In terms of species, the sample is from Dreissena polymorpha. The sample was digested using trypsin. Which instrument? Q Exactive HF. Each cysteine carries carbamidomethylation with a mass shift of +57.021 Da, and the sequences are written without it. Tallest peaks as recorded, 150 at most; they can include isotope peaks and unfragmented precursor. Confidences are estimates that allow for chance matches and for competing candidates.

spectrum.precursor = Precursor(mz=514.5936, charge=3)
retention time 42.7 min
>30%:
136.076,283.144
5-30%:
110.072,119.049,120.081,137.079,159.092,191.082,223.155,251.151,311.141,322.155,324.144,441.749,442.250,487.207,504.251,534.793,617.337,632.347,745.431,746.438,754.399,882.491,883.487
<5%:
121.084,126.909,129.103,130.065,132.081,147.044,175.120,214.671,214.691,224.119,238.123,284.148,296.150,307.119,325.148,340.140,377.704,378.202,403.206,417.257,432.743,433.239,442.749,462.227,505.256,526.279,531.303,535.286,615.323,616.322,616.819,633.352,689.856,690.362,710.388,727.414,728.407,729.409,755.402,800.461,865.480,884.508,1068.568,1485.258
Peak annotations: [(417.257, "y3 +NRK"), (531.303, "y4 +N"), (632.347, "y5 +T"), (745.431, "y6 +L"), (882.491, "y7 +H"), (441.749, "y7^2+"), (1068.568, "y8 +W"), (534.793, "y8^2+"), (616.322, "y9^2+ +Y"), (689.856, "y10^2+ +F"), (311.141, "b2 +YF"), (129.103, "y1-H2O"), (615.323, "y5-NH3"), (727.414, "y6-H2O"), (728.407, "y6-NH3"), (432.743, "y7-H2O^2+"), (433.239, "y7-NH3^2+"), (526.279, "y8-NH3^2+"), (283.144, "a2"), (223.155, "internal-HL-CO"), (251.151, "internal-HL"), (296.150, "internal-WH-CO"), (324.144, "internal-WH"), (487.207, "internal-YWH"), (110.072, "H immonium"), (120.081, "F immonium"), (136.076, "Y immonium"), (159.092, "W immonium"), (121.084, "F immonium 13C"), (137.079, "Y immonium 13C"), (284.148, "a2 13C"), (325.148, "internal-WH 13C"), (442.250, "y7^2+ 13C"), (442.749, "y7^2+ 13C2"), (616.819, "y9^2+ 13C"), (633.352, "y5 13C"), (690.362, "y10^2+ 13C"), (729.409, "y6-NH3 13C"), (746.438, "y6 13C"), (883.487, "y7 13C")]
What it could be:
* YFYWHLTNNRK - 99%
Calculated monoisotopic mass: 1540.7575 Da | Mass error: +0.9 ppm | Share of listed intensity explained: 84% | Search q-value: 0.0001 | Measured neutral mass: 1540.759 Da